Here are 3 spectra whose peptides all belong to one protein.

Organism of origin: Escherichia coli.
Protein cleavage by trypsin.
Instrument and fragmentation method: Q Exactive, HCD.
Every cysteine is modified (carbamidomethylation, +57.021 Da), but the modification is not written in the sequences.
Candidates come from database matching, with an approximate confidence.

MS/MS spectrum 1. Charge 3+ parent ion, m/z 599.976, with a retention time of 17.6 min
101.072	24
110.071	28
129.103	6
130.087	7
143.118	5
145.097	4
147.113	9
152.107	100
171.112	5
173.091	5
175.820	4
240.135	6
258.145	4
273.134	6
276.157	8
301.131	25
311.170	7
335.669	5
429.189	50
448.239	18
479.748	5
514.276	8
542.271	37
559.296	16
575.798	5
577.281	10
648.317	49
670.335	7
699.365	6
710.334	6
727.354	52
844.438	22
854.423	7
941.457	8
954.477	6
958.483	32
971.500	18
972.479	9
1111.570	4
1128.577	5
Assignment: HYGALQGLNK(+68.03)AETAEK - almost certain
Fragment matches:
101.072	immonium Q
110.071	immonium H
129.103	y1-H2O
130.087	y1-NH3
143.118	internal GL-CO
145.097	internal TA-CO
147.113	y1
171.112	internal GL
173.091	internal TA
258.145	y2-H2O
273.134	a2
276.157	y2
301.131	b2
311.170	internal NK(+68.03)
335.669	b6++
429.189	b4
448.239	y4
479.748	y8++
514.276	a5
542.271	b5
575.798	b10++
577.281	y5
648.317	y6
670.335	b6
710.334	b7-NH3
727.354	b7
844.438	y7
941.457	y8-NH3
954.477	b9
958.483	y8
1111.570	y10-NH3
1128.577	y10

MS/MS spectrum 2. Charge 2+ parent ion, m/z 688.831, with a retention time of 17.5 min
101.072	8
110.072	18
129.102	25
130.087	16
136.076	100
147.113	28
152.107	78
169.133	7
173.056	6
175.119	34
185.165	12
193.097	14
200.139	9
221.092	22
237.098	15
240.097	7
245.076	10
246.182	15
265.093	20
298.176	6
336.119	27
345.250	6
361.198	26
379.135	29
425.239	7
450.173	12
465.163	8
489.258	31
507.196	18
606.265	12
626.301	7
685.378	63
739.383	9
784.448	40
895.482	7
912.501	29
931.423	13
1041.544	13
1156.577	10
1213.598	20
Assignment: YGDEQVK(+68.03)QWR - almost certain
Fragment matches:
101.072	immonium Q
136.076	immonium Y
173.056	internal GD
175.119	y1
193.097	a2
221.092	b2
245.076	internal DE
336.119	b3
361.198	y2
465.163	b4
489.258	y3
685.378	y4
784.448	y5
895.482	y6-NH3
912.501	y6
1041.544	y7
1156.577	y8
1213.598	y9

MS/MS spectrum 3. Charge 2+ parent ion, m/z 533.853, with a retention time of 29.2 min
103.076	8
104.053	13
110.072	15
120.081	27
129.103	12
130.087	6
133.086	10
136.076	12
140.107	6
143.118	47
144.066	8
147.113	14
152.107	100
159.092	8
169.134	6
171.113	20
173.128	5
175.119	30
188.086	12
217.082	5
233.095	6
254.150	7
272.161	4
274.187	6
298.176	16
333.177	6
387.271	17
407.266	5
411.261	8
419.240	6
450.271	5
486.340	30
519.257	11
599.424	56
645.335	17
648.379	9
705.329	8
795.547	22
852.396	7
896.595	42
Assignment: AVTK(+68.03)LVLVR - almost certain
Fragment matches:
143.118	a2
171.113	b2
175.119	y1
254.150	b3-H2O
272.161	b3
274.187	y2
298.176	internal TK(+68.03)
387.271	y3
411.261	internal TK(+68.03)L
450.271	b4-H2O
486.340	y4
599.424	y5
795.547	y6
896.595	y7

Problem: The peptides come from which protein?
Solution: 2,3-bisphosphoglycerate-dependent phosphoglycerate mutase (gpmA, P62709).

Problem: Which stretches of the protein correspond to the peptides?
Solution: AVTKLVLVR (2-10), HYGALQGLNKAETAEK (91-106), YGDEQVKQWR (107-116).

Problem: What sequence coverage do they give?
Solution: The peptides cover 35 of the 250 residues, i.e. 14%.